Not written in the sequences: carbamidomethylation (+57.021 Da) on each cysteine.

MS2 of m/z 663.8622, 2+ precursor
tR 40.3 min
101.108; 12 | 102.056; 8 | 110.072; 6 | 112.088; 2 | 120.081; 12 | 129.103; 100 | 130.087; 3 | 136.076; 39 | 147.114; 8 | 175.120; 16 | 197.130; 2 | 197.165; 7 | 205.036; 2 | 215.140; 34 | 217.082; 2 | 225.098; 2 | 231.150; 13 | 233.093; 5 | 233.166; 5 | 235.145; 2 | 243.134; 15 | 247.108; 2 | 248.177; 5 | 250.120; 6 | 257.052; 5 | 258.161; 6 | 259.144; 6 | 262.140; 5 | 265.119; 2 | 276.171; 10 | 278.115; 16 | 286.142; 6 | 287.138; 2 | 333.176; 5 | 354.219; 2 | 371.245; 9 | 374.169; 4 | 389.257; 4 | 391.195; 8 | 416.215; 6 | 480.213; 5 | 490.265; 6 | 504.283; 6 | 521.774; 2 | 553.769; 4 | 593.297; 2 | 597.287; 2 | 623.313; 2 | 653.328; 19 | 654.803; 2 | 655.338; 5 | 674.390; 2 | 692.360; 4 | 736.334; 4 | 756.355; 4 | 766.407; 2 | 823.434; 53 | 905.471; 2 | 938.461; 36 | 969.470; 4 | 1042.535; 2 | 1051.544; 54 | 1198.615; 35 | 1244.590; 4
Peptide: KFLDGIYVSER
Match confidence: confident
Elemental formula: C61H95N15O18 | Theoretical neutral mass: 1325.6980 Da | Mass error: +9.0 ppm | Cleavages seen: 9 of 10 | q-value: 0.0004 | Taxon: Dictyostelium discoideum | Neutral mass: 1325.710 Da | Residues the ladder does not order: S9-E10
Assigned peaks:
101.108; 12 <a1> | 102.056; 8 <immonium E> | 110.072; 6 <?> | 112.088; 2 <immonium R-NH3> | 120.081; 12 <immonium F> | 129.103; 100 <?> | 130.087; 3 <?> | 136.076; 39 <immonium Y> | 147.114; 8 <?> | 175.120; 16 <y1> | 197.130; 2 <?> | 197.165; 7 <?> | 205.036; 2 <?> | 215.140; 34 <?> | 217.082; 2 <int SE> | 225.098; 2 <?> | 231.150; 13 <?> | 233.093; 5 <?> | 233.166; 5 <?> | 235.145; 2 <?> | 243.134; 15 <?> | 247.108; 2 <?> | 248.177; 5 <a2> | 250.120; 6 <?> | 257.052; 5 <?> | 258.161; 6 <b2-H2O> | 259.144; 6 <b2-NH3> | 262.140; 5 <?> | 265.119; 2 <?> | 276.171; 10 <b2> | 278.115; 16 <?> | 286.142; 6 <int LDG> | 287.138; 2 <y2-NH3> | 333.176; 5 <?> | 354.219; 2 <?> | 371.245; 9 <b3-H2O> | 374.169; 4 <y3-NH3> | 389.257; 4 <b3> | 391.195; 8 <y3> | 416.215; 6 <?> | 480.213; 5 <?> | 490.265; 6 <y4> | 504.283; 6 <b4> | 521.774; 2 <?> | 553.769; 4 <?> | 593.297; 2 <?> | 597.287; 2 <?> | 623.313; 2 <?> | 653.328; 19 <y5> | 654.803; 2 <?> | 655.338; 5 <?> | 674.390; 2 <b6> | 692.360; 4 <?> | 736.334; 4 <?> | 756.355; 4 <?> | 766.407; 2 <y6> | 823.434; 53 <y7> | 905.471; 2 <?> | 938.461; 36 <y8> | 969.470; 4 <?> | 1042.535; 2 <?> | 1051.544; 54 <y9> | 1198.615; 35 <y10> | 1244.590; 4 <?>
Apparently also in the isolation window: LEYNYNSHNVYIM[Oxidation]ADK [z=3] - 147.114 (y1) | 243.134 (b2) | 262.140 (y2) | 333.176 (y3) | 480.213 (y4) | 593.297 (y5) | 969.470 (y8)

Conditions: Organism: Dictyostelium discoideum. Cleavage enzyme: trypsin. Spectra from Q Exactive, fragmentation method HCD.